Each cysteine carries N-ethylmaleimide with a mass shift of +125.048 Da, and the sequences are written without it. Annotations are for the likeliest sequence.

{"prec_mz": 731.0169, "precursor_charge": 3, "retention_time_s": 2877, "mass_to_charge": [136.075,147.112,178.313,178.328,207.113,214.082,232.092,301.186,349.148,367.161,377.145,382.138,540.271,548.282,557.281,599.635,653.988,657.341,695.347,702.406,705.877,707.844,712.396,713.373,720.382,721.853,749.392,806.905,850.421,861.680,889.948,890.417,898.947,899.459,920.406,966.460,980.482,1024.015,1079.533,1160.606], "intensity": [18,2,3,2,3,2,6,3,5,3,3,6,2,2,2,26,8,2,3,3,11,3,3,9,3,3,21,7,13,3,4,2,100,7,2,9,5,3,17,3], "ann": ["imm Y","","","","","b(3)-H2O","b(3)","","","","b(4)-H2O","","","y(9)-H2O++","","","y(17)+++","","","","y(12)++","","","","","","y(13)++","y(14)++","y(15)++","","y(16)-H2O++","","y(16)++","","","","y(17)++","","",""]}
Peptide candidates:
1. SGSYPSDSPSLESFQRPPPR [good]
Molecular formula: C95H143N27O33 | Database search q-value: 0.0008 | Protein match: FGENESH: predicted gene_17.133 protein (FGENESH: predicted gene_17.133, A0A0K3CP68) | Position in protein: 921-940 | Precursor neutral mass: 2190.029 Da

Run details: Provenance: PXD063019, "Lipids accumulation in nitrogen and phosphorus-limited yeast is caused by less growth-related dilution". Species listed for the study: Yarrowia lipolytica and Rhodotorula toruloides. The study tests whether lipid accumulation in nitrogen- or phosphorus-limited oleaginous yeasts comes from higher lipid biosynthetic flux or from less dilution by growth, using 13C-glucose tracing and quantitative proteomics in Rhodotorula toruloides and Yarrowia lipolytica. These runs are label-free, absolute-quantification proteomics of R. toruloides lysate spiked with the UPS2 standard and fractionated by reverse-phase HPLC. Sample conditions: strain: IFO0880; material: cells; method: label-free data-dependent acquisition, Orbitrap Fusion Lumos. Proteolysis: trypsin. Fragmentation method: HCD.